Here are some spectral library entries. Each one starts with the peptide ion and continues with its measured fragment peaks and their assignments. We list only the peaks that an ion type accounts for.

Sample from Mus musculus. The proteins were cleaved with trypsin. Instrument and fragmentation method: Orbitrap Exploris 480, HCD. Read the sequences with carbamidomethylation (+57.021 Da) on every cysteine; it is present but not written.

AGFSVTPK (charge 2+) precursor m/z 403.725
mz 120.081 relInt 100 assignment immonium F
mz 129.102 relInt 42 assignment y1-H2O
mz 244.165 relInt 22 assignment y2
mz 147.113 relInt 21 assignment y1
mz 359.203 relInt 16 assignment y7-H2O++
mz 130.086 relInt 14 assignment y1-NH3
mz 531.314 relInt 13 assignment y5
mz 129.066 relInt 8 assignment b2
mz 563.281 relInt 6 assignment b6
mz 345.215 relInt 5 assignment y3
mz 735.396 relInt 5 assignment y7
Match probability: 99%